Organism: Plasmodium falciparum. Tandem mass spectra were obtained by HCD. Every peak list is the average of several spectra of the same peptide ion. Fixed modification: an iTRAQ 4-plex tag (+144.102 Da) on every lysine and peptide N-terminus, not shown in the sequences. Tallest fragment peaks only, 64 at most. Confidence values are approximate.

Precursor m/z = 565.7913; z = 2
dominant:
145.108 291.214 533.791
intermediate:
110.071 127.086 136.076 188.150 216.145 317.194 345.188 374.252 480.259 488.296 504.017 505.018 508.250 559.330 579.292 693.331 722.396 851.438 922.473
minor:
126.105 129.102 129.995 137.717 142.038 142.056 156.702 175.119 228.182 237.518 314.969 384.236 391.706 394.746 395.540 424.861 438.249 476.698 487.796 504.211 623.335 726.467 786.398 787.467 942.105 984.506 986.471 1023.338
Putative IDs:
1) AEYANM[+15.9949]K | 99%
Modifications: oxidation on M6
Molecular formula: C43[13C]6H79N11[15N]2O15S
Theoretical neutral mass: 1129.5681 Da
Fragment ions:
291.214 y1
438.249 y2
623.335 y4
786.398 y5
216.145 b1
345.188 b2
508.250 b3
579.292 b4
693.331 b5
374.252 y2-CH4SO
488.296 y3-CH4SO
559.330 y4-CH4SO
722.396 y5-CH4SO
851.438 y6-CH4SO
188.150 a1
317.194 a2
480.259 a3
533.791 p-CH4SO++
136.076 Y immonium
145.108 whole tag